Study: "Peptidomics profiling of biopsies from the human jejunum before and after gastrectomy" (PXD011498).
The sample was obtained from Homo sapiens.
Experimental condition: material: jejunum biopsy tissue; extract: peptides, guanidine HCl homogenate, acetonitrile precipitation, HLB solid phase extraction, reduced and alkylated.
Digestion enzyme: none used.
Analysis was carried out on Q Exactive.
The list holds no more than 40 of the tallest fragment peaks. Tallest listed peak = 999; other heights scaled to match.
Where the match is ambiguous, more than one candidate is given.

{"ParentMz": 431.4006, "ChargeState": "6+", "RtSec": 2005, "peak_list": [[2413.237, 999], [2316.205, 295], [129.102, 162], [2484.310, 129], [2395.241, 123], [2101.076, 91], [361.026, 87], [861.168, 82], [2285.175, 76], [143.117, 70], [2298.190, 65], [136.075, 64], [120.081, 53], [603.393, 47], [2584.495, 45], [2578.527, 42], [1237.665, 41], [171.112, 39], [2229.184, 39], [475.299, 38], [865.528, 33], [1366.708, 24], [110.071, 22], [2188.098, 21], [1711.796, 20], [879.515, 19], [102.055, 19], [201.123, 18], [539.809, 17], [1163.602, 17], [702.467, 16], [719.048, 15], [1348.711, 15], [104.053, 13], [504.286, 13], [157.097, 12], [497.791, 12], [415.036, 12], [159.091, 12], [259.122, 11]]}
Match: VAPSKAREYSKEGWEYVKARTK
Confidence in the match: 0.99
Competing matches: none found
Elemental formula: C116H183N33O34
Mass error: -0.2 ppm
Share of listed intensity explained: 80%
Cleavages seen: 12 of 21
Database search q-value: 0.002
From protein: MICOS complex subunit MIC13 (MICOS13, Q5XKP0)
Residues: 97-118
Observed mass: 2582.360 Da
Stretches of unproven order: A6-K11, G13-W14, A19-K22
Interpreted peaks:
  102.055 Imm-E
  129.102 y1-H2O
  136.075 Imm-Y
  143.117 a2
  159.091 Imm-W
  171.112 b2
  475.299 y4
  497.791 y8²⁺
  603.393 y5
  702.467 y6
  865.528 y7
  1237.665 y10
  1348.711 y11-H2O
  1366.708 y11
  2101.076 y17
  2229.184 y18
  2298.190 y19-H2O
  2316.205 y19
  2395.241 y20-H2O
  2413.237 y20
  2484.310 y21